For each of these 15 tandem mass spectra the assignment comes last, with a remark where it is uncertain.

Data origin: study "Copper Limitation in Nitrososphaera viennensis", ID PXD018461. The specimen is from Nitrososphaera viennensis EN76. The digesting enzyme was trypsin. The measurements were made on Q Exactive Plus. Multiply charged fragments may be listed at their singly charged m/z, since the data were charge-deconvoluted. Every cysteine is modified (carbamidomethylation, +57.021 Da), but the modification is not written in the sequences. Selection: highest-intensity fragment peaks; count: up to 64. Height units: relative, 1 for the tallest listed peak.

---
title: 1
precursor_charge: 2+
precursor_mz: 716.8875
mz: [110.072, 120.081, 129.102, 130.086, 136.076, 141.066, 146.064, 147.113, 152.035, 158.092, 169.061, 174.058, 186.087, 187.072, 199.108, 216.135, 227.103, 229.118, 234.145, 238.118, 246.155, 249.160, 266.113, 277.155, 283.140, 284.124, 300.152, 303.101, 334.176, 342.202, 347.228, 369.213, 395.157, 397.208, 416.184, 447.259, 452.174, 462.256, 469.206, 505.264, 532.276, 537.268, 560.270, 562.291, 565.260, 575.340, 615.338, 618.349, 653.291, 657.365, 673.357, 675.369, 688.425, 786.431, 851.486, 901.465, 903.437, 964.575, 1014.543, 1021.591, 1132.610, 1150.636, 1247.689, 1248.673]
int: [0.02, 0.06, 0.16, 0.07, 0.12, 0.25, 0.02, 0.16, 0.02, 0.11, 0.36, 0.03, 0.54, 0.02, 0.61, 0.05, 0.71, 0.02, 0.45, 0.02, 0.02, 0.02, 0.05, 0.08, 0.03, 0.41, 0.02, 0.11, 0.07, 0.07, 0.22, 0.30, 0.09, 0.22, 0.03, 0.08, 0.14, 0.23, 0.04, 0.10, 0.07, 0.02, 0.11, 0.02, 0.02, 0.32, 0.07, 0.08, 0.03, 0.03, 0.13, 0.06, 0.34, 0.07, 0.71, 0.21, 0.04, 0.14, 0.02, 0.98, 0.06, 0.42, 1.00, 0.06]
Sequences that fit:
  ANPEGLYILDISK - 0.99
Modified residues: none; Molecular formula: C65H105N15O21; Theoretical neutral mass: 1431.7609 Da; Taxon: Nitrososphaera viennensis
Assignments: 147.11: y1; 234.15: y2; 347.23: y3; 462.26: y4; 575.34: y5; 688.43: y6; 851.49: y7; 964.58: y8; 1021.59: y9; 1150.64: y10; 1247.69: y11; 186.09: b2; 283.14: b3; 469.21: b5; 129.10: y1-H2O; 130.09: y1-NH3; 216.14: y2-H2O; 615.34: y11-H2O^2; 169.06: b2-NH3; 266.11: b3-NH3; 395.16: b4-NH3; 452.17: b5-NH3; 565.26: b6-NH3; 158.09: a2; 187.07: internal-EG; 199.11: internal-PE-CO; 227.10: internal-PE; 229.12: internal-LD; 249.16: internal-LY-CO; 277.16: internal-LY; 284.12: internal-PEG; 334.18: internal-GLY; 342.20: internal-ILD; 397.21: internal-PEGL; 447.26: internal-GLYI; 505.26: internal-YILD; 560.27: internal-PEGLY; 673.36: internal-PEGLYI; 136.08: immonium Y

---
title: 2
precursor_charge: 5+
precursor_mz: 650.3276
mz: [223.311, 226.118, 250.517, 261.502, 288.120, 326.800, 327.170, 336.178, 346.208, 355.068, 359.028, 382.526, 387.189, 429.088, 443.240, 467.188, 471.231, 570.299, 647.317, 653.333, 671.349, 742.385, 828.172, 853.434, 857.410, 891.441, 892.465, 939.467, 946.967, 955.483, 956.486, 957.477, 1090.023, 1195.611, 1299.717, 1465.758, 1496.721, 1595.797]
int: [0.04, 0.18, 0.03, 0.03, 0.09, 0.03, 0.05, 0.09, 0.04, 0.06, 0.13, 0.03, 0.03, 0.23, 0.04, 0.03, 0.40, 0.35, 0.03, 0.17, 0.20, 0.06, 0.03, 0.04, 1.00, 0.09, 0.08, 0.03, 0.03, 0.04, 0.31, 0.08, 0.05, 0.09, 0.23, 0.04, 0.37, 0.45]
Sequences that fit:
  RGQEVTADVIDGPQSVVWDEAENRLHAQK - 0.90
Modified residues: none; Molecular formula: C138H219N43O48; Theoretical neutral mass: 3246.6018 Da; Taxon: Nitrososphaera viennensis
Assignments: 346.21: y3; 1195.61: y10; 1496.72: y12; 1595.80: y13; 891.44: y15^2; 955.48: y16^2; 1090.02: y19^2; 471.23: b4; 570.30: b5; 671.35: b6; 336.18: b6^2; 742.39: b7; 857.41: b8; 956.49: b9; 647.32: y11-NH3^2; 946.97: y16-NH3^2; 653.33: b6-H2O; 327.17: b6-H2O^2; 939.47: b9-NH3; 226.12: internal-PQ; 288.12: internal-TAD; 387.19: internal-VTAD

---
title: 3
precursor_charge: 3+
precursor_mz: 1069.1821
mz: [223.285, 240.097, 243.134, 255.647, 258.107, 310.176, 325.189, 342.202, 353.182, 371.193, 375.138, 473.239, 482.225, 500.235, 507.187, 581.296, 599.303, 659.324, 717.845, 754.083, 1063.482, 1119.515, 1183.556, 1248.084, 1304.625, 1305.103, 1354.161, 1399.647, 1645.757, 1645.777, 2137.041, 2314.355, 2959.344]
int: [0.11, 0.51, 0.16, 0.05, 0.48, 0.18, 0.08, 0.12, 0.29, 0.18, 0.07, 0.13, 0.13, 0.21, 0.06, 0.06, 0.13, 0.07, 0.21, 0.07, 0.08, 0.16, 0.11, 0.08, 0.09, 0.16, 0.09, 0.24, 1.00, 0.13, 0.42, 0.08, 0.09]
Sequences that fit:
  EQLEVIEKLFESDPDNRVNYEGQYYK - 0.90
Modified residues: none; Molecular formula: C143H213N35O49; Theoretical neutral mass: 3204.5251 Da; Taxon: Nitrososphaera viennensis
Assignments: 310.18: y2; 473.24: y3; 1645.76: y13; 258.11: b2; 371.19: b3; 500.24: b4; 599.30: b5; 240.10: b2-H2O; 353.18: b3-H2O; 482.23: b4-H2O; 581.30: b5-H2O; 243.13: internal-LE; 342.20: internal-LEV

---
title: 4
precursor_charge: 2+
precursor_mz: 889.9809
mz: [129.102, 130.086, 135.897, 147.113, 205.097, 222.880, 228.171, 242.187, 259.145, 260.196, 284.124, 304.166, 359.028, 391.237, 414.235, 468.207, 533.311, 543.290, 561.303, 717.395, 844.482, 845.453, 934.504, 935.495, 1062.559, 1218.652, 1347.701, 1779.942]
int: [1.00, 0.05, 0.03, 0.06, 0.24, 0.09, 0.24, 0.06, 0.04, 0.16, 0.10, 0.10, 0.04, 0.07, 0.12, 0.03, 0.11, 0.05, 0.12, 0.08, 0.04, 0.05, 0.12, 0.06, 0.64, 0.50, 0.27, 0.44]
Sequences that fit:
  GFVKEGVGAGGSSIAAMLK - 0.99
Modified residues: none; Molecular formula: C78H131N21O24S; Theoretical neutral mass: 1777.9397 Da; Taxon: Nitrososphaera viennensis
Assignments: 147.11: y1; 260.20: y2; 391.24: y3; 533.31: y5; 934.50: y10; 1062.56: y12; 1218.65: y14; 1347.70: y15; 205.10: b2; 304.17: b3; 561.30: b5; 717.40: b7; 845.45: b9; 129.10: y1-H2O; 130.09: y1-NH3; 242.19: y2-H2O; 543.29: b5-H2O; 228.17: internal-VK; 414.24: internal-VKEG

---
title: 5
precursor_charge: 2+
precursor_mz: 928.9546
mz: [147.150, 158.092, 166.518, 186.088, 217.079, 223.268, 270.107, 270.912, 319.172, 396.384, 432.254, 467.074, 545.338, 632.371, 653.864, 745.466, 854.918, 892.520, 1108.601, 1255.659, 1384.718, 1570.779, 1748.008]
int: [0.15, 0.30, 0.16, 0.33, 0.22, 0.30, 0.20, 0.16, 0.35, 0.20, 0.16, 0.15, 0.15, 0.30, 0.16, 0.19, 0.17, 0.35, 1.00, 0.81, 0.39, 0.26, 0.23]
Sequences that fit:
  NATDAEFSEFLSLLSGR - 0.99
Modified residues: none; Molecular formula: C81H125N21O29; Theoretical neutral mass: 1855.8952 Da; Taxon: Nitrososphaera viennensis
Assignments: 319.17: y3; 432.25: y4; 545.34: y5; 632.37: y6; 745.47: y7; 892.52: y8; 1108.60: y10; 1255.66: y11; 1384.72: y12; 1570.78: y14; 186.09: b2; 270.11: b3-NH3; 158.09: a2

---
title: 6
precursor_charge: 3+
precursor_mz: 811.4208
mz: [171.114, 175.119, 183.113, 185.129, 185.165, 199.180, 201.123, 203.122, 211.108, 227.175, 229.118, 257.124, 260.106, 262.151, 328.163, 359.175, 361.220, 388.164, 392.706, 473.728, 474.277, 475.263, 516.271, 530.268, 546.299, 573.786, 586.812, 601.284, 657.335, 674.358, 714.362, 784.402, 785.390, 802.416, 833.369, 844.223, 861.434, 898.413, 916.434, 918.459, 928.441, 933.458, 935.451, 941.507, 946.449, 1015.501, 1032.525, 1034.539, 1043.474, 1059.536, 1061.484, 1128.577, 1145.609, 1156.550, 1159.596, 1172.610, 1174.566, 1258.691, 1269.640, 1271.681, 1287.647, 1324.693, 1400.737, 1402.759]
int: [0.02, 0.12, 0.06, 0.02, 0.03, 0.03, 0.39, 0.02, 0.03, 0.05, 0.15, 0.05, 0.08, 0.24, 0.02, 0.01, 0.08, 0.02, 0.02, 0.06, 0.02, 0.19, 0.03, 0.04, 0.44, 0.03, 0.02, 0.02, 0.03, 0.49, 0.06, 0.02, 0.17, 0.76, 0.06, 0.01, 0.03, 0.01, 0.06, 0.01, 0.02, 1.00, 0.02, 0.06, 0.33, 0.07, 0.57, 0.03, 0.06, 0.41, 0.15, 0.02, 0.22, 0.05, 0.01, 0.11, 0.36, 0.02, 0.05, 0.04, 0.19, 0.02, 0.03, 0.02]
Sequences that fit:
  EVPTFKEDDILLVMQQANVSR - 0.99
Modified residues: none; Molecular formula: C106H174N28O35S; Theoretical neutral mass: 2431.2417 Da; Taxon: Nitrososphaera viennensis
Assignments: 175.12: y1; 262.15: y2; 361.22: y3; 475.26: y4; 546.30: y5; 674.36: y6; 802.42: y7; 933.46: y8; 1032.53: y9; 1145.61: y10; 1258.69: y11; 229.12: b2; 946.45: b8; 473.73: b8^2; 1061.48: b9; 1174.57: b10; 1287.65: b11; 1400.74: b12; 657.34: y6-NH3; 784.40: y7-H2O; 785.39: y7-NH3; 392.71: y7-H2O^2; 916.43: y8-NH3; 1015.50: y9-NH3; 1128.58: y10-NH3; 211.11: b2-H2O; 928.44: b8-H2O; 1043.47: b9-H2O; 1156.55: b10-H2O; 1269.64: b11-H2O; 201.12: a2; 918.46: a8; 199.18: internal-IL-CO; 227.18: internal-IL; 257.12: internal-QQ; 260.11: internal-MQ; 328.16: internal-QQA; 359.18: internal-VMQ; 388.16: internal-MQQ

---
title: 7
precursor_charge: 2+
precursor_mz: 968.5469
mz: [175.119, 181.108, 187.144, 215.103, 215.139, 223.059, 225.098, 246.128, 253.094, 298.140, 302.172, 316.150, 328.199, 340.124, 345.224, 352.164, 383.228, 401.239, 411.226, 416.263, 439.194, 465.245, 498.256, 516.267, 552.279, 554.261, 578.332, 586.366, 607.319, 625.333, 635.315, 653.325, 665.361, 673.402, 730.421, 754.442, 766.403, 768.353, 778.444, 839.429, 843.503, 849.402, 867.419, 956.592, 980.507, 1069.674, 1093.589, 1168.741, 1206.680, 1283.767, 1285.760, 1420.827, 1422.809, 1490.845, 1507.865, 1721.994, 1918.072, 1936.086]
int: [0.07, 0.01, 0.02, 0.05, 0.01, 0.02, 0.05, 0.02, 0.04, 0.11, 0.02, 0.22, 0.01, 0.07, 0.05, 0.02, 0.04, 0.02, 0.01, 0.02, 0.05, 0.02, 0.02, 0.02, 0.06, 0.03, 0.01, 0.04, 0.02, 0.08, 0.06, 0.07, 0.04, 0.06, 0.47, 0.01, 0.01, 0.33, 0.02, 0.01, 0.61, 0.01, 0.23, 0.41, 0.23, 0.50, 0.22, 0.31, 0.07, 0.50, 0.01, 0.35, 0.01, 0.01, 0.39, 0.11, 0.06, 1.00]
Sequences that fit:
  VDTISHDVLIIGSGLAGLR - 0.99
Modified residues: none; Molecular formula: C85H146N24O27; Theoretical neutral mass: 1935.0789 Da; Taxon: Nitrososphaera viennensis
Assignments: 175.12: y1; 345.22: y3; 416.26: y4; 586.37: y6; 673.40: y7; 730.42: y8; 843.50: y9; 956.59: y10; 1069.67: y11; 1168.74: y12; 1283.77: y13; 1420.83: y14; 1507.87: y15; 1721.99: y17; 215.10: b2; 316.15: b3; 516.27: b5; 653.33: b6; 768.35: b7; 867.42: b8; 980.51: b9; 1093.59: b10; 1206.68: b11; 328.20: y3-NH3; 1490.85: y15-NH3; 298.14: b3-H2O; 411.23: b4-H2O; 498.26: b5-H2O; 635.32: b6-H2O; 849.40: b8-H2O; 625.33: a6; 839.43: a8; 1936.09: p; 187.14: internal-TI-CO; 215.14: internal-TI; 225.10: internal-SH; 253.09: internal-HD; 302.17: internal-TIS; 340.12: internal-SHD; 352.16: internal-HDV; 439.19: internal-SHDV; 465.25: internal-HDVL

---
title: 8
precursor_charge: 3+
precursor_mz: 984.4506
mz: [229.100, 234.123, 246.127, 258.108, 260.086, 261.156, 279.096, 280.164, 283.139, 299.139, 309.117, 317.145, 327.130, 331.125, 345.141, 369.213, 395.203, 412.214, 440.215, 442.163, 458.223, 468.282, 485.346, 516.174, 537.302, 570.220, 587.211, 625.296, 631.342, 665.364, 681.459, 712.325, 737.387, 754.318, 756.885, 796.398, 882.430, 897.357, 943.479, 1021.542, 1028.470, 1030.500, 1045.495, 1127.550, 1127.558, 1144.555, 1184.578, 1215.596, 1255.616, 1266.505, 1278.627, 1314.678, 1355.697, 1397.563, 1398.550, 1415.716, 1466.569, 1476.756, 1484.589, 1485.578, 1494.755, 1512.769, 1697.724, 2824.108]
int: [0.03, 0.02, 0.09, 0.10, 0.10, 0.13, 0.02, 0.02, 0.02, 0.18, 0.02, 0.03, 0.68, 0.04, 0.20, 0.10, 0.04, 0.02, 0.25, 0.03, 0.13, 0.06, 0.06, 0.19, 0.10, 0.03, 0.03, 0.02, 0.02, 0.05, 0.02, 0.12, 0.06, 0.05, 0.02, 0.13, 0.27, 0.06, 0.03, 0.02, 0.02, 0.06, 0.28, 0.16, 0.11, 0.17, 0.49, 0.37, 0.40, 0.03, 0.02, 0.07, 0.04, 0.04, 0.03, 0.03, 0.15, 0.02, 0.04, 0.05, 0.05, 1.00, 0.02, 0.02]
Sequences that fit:
  YYDQPFEHDAMSIVAGPSFMQYLNK - 0.99
Modified residues: none; Molecular formula: C135H191N31O40S2; Theoretical neutral mass: 2950.3306 Da; Taxon: Nitrososphaera viennensis
Assignments: 261.16: y2; 537.30: y4; 665.36: y5; 796.40: y6; 943.48: y7; 1030.50: y8; 1127.56: y9; 1184.58: y10; 1255.62: y11; 327.13: b2; 442.16: b3; 570.22: b4; 1266.51: b10; 1397.56: b11; 1484.59: b12; 1466.57: b12-H2O; 299.14: a2

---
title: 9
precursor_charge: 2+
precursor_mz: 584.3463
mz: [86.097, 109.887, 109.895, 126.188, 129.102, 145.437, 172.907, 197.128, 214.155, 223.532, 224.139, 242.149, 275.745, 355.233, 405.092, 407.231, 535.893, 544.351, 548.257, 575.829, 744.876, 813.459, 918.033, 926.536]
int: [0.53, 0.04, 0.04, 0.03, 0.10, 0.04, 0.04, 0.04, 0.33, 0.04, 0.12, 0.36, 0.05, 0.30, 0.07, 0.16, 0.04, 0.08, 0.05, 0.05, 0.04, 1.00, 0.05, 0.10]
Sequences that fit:
  QLLPGDIKAGR - 0.90
Modified residues: none; Molecular formula: C51H90N16O15; Theoretical neutral mass: 1166.6772 Da; Taxon: Nitrososphaera viennensis
Assignments: 544.35: y5; 813.46: y8; 407.23: y8^2; 926.54: y9; 242.15: b2; 355.23: b3; 224.14: b2-H2O; 214.16: a2; 575.83: p-NH3^2; 86.10: immonium L/I

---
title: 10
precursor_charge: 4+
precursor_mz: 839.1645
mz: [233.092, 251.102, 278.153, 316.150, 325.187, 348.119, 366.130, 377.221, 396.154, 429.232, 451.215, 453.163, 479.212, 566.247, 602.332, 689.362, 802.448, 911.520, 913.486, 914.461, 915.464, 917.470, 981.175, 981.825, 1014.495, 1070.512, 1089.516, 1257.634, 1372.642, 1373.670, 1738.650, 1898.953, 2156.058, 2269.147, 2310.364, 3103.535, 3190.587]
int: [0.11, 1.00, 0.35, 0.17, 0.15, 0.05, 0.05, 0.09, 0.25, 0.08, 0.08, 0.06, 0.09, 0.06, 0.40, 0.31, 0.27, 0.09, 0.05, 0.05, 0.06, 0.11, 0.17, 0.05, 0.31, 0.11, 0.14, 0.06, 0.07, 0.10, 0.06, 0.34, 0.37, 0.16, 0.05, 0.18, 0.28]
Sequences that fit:
  YSYSDLIDKLQEAGERIPWGDDISPQVMK - 0.99
Modified residues: none; Molecular formula: C149H229N37O49S; Theoretical neutral mass: 3352.6286 Da; Taxon: Nitrososphaera viennensis
Assignments: 278.15: y2; 377.22: y3; 602.33: y5; 689.36: y6; 802.45: y7; 917.47: y8; 1089.52: y10; 1372.64: y12; 914.46: y16^2; 1898.95: y17; 1014.50: y18^2; 2156.06: y19; 2269.15: y20; 913.49: y24^3; 3103.54: y27; 3190.59: y28; 251.10: b2; 233.09: b2-H2O; 396.15: b3-H2O; 316.15: internal-SDL; 325.19: internal-PQV; 348.12: internal-YSD-H2O; 366.13: internal-YSD; 429.23: internal-SDLI; 453.16: internal-SYSD; 479.21: internal-YSDL

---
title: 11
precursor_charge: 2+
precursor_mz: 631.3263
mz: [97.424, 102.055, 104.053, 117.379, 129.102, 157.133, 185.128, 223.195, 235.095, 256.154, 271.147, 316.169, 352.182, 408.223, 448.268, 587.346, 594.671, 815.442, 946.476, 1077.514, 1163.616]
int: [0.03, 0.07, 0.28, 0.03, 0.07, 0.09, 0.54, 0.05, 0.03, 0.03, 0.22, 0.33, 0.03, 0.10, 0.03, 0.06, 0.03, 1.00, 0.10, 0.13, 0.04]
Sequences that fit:
  IAMMPMGEILR - 0.90
Modified residues: none; Molecular formula: C54H96N14O14S3; Theoretical neutral mass: 1260.6393 Da; Taxon: Nitrososphaera viennensis
Assignments: 587.35: y5; 815.44: y7; 408.22: y7^2; 946.48: y8; 1077.51: y9; 185.13: b2; 316.17: b3; 157.13: a2; 102.06: immonium E; 104.05: immonium M

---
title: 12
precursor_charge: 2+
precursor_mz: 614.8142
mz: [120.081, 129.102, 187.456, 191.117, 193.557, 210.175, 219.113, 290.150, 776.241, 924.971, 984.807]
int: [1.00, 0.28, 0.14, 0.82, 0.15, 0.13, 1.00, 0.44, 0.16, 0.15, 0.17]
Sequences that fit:
  FAALDSEKYGK - 0.60
Assignments: 219.11: b2; 290.15: b3; 129.10: y1-H2O; 191.12: a2; 120.08: immonium F

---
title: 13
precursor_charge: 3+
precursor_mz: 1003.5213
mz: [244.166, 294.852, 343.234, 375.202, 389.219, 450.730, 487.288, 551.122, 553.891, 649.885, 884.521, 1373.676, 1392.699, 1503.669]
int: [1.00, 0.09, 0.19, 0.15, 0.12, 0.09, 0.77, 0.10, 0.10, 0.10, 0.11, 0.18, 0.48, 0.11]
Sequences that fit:
  IGFAVTGTSPSDVASLIDSNTEFVIGSVPK - 0.60
Assignments: 244.17: y2; 343.23: y3; 487.29: y5; 1392.70: y13; 389.22: b4; 375.20: internal-GFAV

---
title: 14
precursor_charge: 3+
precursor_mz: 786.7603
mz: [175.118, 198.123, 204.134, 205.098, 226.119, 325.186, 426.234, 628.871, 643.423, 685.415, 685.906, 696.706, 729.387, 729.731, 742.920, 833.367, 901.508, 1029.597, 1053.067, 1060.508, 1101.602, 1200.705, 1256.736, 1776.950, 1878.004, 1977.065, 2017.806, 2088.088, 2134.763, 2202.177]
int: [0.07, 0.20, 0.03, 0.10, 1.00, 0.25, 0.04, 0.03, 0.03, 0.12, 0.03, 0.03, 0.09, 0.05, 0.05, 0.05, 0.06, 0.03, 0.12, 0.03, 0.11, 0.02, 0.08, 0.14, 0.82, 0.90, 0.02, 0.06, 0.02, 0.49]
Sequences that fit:
  GVPQVTYEDIGGLKEEIQKVR - 0.99
Modified residues: none; Molecular formula: C104H172N28O34; Theoretical neutral mass: 2357.2591 Da; Taxon: Nitrososphaera viennensis
Assignments: 175.12: y1; 643.42: y5; 901.51: y7; 1029.60: y8; 1256.74: y11; 628.87: y11^2; 685.42: y12^2; 742.92: y13^2; 1776.95: y15; 1878.00: y16; 1977.07: y17; 1053.07: y18^2; 2202.18: y19; 1101.60: y19^2; 729.39: b14^2; 2088.09: y18-NH3; 198.12: internal-PQ-CO; 226.12: internal-PQ; 325.19: internal-VPQ; 426.23: internal-PQVT

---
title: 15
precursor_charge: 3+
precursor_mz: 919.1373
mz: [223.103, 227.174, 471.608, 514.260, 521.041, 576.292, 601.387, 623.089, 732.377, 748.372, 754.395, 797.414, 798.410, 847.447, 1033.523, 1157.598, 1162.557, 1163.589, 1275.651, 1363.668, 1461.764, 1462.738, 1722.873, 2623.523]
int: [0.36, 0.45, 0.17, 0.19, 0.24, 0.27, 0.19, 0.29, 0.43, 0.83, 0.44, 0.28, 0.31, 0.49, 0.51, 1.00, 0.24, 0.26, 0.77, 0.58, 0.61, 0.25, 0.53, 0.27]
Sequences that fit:
  RIEDANVPVYHSVIEWVTAAGAMAR - 0.90
Modified residues: none; Molecular formula: C122H191N35O36S; Theoretical neutral mass: 2754.3912 Da; Taxon: Nitrososphaera viennensis
Assignments: 576.29: y6; 748.37: y8; 847.45: y9; 1033.52: y10; 1162.56: y11; 1275.65: y12; 1461.76: y14; 514.26: b4; 798.41: b7; 1157.60: b10; 797.41: b14^2; 1722.87: b15; 1363.67: b12-H2O; 1462.74: b13-H2O; 732.38: b13-NH3^2